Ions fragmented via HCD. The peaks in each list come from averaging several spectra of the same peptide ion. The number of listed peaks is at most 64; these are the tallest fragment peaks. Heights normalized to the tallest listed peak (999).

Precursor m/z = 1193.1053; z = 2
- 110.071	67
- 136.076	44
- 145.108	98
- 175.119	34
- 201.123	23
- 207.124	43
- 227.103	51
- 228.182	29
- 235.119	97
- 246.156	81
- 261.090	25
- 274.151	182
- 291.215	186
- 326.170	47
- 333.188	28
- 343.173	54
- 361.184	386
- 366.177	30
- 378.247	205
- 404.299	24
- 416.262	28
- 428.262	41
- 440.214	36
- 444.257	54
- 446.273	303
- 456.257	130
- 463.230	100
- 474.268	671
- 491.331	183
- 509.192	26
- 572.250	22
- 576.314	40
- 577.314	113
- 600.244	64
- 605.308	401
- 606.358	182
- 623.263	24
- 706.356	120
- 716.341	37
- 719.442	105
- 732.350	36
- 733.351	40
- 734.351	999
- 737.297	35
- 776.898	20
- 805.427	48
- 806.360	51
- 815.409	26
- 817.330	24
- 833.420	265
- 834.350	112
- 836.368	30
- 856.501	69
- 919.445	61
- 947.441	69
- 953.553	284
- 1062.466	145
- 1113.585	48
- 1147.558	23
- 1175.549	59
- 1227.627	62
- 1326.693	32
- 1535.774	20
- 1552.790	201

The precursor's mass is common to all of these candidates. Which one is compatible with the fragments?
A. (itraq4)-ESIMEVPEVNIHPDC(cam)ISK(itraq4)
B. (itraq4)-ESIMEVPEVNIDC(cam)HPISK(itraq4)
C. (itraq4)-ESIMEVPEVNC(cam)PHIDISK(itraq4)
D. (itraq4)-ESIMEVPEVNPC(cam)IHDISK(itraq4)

The answer is C, (itraq4)-ESIMEVPEVNC(cam)PHIDISK(itraq4). A count of matched b and y ions gives 14 for A, 14 for B, 18 for C and 16 for D.

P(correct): 0.99
Fragment ions:
110.071,H immonium
145.108,intact tag
201.123,internal-SI
207.124,internal-PH-28
227.103,internal-PE
235.119,internal-PH
246.156,a1
261.090,internal-ME
274.151,b1
291.215,y1
326.170,internal-EVP
333.188,a2
343.173,b2-18
361.184,b2
366.177,internal-HID
378.247,y2
440.214,internal-PEVN
446.273,a3
456.257,b3-18
463.230,internal-PHID
474.268,b3
491.331,y3
509.192,internal-NC(cam)PH
576.314,internal-PHIDI
577.314,a4
600.244,internal-PEVNC(cam)
605.308,b4
606.358,y4
706.356,a5
716.341,b5-18
719.442,y5
734.351,b5
776.898,y12(2+)
805.427,a6
815.409,b6-18
833.420,b6
856.501,y6
953.553,y7
1113.585,y8
1227.627,y9
1326.693,y10
1535.774,y12-17
1552.790,y12